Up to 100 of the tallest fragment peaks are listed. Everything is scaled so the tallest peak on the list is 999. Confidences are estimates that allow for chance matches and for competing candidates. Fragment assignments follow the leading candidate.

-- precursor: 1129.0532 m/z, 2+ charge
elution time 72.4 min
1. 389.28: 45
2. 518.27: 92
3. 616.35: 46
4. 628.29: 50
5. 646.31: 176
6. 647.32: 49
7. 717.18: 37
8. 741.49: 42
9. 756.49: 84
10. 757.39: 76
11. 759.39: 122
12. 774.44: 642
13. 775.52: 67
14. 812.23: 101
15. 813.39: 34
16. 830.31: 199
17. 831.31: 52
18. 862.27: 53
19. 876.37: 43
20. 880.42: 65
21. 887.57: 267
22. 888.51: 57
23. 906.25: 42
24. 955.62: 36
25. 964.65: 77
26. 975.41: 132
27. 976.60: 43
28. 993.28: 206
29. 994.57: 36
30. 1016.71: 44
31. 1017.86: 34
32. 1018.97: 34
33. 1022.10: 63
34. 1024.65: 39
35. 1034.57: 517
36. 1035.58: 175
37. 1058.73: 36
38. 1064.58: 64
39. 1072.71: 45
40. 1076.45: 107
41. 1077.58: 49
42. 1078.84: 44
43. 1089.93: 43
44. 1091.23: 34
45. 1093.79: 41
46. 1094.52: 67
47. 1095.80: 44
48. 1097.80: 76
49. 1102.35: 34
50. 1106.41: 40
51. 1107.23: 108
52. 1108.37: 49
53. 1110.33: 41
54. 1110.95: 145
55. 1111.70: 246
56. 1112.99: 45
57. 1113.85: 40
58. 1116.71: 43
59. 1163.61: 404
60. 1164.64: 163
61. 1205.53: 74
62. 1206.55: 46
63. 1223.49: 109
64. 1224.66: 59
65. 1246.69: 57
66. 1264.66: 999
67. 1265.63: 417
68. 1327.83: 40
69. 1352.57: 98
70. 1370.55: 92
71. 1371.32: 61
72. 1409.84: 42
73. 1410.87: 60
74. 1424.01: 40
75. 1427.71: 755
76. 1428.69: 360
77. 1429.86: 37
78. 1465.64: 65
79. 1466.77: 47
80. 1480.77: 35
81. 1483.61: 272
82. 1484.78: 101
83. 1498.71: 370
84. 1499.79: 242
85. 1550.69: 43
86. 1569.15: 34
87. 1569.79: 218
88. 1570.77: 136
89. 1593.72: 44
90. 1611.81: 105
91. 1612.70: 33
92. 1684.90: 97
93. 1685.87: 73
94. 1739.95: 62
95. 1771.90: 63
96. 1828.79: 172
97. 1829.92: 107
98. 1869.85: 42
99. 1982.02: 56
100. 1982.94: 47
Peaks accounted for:
* 1264.66 = y10
* 1427.71 = y11
* 774.44 = y6
* 1034.57 = y8
* 1265.63 = y10+i
* 1163.61 = y9
* 1498.71 = y12
* 1428.69 = y11+i
* 1483.61 = b14
* 887.57 = y7
* 1499.79 = y12+i
* 1569.79 = y13
* 830.31 = b9
* 646.31 = y5
* 1035.58 = y8+i
* 1828.79 = y16
* 1164.64 = y9+i
* 1570.77 = y13+i
* 975.41 = b10-H2O
* 759.39 = b8
* 1223.49 = b12
* 1829.92 = y16+i
* 1076.45 = b11-H2O
* 1611.81 = b15
* 812.23 = b9-H2O
* 1484.78 = b14+i
* 1352.57 = b13-H2O
* 1684.90 = y14
* 518.27 = y4
* 1370.55 = b13
* 964.65 = y17^2
* 1205.53 = b12-H2O
* 1685.87 = y14+i
* 1094.52 = b11
* 775.52 = y6+i
* 1465.64 = b14-H2O
* 1771.90 = y15
* 1022.10 = y18^2
* 1739.95 = b16
* 1224.66 = b12+i
* 1246.69 = y10-H2O
* 888.51 = y7+i
* 1982.02 = b18
* 831.31 = b9+i
* 628.29 = y5-H2O
* 1077.58 = b11-H2O+i
* 647.32 = y5+i
* 1466.77 = b14-H2O+i
* 1982.94 = b18+i
* 1206.55 = b12-H2O+i
* 389.28 = y3
* 1593.72 = b15-H2O
* 976.60 = b10-H2O+i
* 1480.77 = y12-H2O
* 1612.70 = b15+i
Sequence: ITDVGSDAAYTEFIQQELTR, 99%
PTMs: none
Elemental formula: C98H153N25O36
Backbone bonds with an ion: 17 of 19
Source protein: Small ribosomal subunit protein eS1 (rps3ae, A0A8T5CTT4)
Residues: 67-86
Observed mass: 2256.092 Da
Residues the ladder does not order: I1-T2, T19-R20

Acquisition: The sample analysed here came from Haloferax volcanii. Sample conditions: strain: H66; genotype: wild type; material: cells; extract: cytosolic fraction; medium: Hv-Ca medium with uracil; time: exponential phase (OD650 0.6-0.74). The peptides come from proteins digested with trypsin. Recorded with CID fragmentation (instrument: LTQ Orbitrap Velos). MS2 resolution: low (0.5 m/z tolerance).